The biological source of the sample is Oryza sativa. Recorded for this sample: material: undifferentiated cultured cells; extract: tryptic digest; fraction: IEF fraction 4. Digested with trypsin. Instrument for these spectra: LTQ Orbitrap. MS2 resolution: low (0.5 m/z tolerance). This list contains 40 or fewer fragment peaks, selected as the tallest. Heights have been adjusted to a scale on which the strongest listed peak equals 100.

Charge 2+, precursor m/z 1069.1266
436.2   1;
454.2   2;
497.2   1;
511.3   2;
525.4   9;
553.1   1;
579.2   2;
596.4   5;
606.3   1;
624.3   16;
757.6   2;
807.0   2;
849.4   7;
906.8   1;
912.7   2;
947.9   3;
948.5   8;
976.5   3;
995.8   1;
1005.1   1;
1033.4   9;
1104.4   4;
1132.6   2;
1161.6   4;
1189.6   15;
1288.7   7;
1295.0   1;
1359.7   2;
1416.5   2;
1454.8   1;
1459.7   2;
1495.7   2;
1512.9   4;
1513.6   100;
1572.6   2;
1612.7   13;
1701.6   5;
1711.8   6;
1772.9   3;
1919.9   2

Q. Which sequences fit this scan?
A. AAGILVVPGAVGVGNALLEAFAK
ID confidence: 99%

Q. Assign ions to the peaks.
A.
- 436.2: y4
- 976.5: y9
- 1033.4: y10
- 1189.6: y12
- 1288.7: y13
- 1359.7: y14
- 1416.5: y15
- 1513.6: y16
- 757.6: y16++
- 1612.7: y17
- 1711.8: y18
- 525.4: b6
- 624.3: b7
- 849.4: b10
- 948.5: b11
- 1104.4: b13
- 1161.6: b14
- 1459.7: b17
- 1772.9: b20
- 1495.7: y16-H2O
- 606.3: b7-H2O
- 596.4: a7

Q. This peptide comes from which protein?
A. Os07g0625300 protein (Os07g0625300, A0A0P0X978), residues 21 to 43.

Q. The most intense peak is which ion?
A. For m/z 1513.6, the assignment is y16: the last 16 residues (PGAVGVGNALLEAFAK), charge 1+.

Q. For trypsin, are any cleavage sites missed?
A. No missed cleavages.

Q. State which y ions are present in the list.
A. y4, y9, y10, y12, y13, y14, y15, y16, y17 and y18.